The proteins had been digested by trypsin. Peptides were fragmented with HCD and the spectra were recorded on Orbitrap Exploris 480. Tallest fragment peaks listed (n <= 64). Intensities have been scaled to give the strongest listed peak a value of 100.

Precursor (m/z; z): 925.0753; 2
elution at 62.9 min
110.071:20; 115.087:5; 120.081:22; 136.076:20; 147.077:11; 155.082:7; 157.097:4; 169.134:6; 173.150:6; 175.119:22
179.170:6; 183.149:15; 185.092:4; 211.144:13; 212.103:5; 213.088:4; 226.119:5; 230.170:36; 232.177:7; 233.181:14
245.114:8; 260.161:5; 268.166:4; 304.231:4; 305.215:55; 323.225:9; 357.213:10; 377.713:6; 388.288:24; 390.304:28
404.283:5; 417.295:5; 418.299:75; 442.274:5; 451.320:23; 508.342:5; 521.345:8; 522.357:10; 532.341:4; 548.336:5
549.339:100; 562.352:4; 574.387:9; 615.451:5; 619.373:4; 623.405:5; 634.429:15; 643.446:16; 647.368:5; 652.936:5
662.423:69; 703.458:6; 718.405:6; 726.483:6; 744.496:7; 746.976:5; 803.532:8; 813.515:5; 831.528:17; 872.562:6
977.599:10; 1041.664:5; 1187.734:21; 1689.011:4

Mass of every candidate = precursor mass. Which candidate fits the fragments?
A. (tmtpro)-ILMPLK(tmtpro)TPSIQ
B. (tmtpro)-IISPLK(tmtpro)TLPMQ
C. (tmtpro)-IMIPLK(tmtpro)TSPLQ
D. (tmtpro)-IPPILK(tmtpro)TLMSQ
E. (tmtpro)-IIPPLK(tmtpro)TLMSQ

Answer: C
Looking at matched b and y ions, we get 9 for A, 2 for B, 12 for C, 3 for D and 2 for E.

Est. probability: 0.99
Annotated peaks: y1 (147.077), int. SP-28 (157.097), int. IP-28 (183.149), int. SP (185.092), int. IP (211.144), y2 (260.161), cleaved tag (305.215), y3 (357.213), a1 (390.304), b1 (418.299), a2 (521.345), b2 (549.339), a3 (634.429), int. PLK(tmtpro) (643.446), b6^2+ (652.936), b3 (662.423), b7^2+ (703.458), int. PLK(tmtpro)T (744.496), b8^2+ (746.976), int. PLK(tmtpro)TS (831.528), b5 (872.562), y6 (977.599), y8 (1187.734)